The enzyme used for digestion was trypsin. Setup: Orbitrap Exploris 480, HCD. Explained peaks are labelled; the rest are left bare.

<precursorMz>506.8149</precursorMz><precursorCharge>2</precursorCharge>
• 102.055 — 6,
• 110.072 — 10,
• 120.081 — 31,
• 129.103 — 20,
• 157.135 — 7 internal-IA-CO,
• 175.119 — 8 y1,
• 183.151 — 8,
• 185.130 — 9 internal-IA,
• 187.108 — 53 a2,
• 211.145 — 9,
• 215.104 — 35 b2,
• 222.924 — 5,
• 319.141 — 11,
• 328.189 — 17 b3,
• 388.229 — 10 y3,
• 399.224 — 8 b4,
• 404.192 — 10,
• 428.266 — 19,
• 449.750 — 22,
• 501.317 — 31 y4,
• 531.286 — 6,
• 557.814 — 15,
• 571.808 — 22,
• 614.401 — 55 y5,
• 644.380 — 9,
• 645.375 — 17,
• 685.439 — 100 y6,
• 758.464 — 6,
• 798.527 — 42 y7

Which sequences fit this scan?
- DVIAILNVR [99%]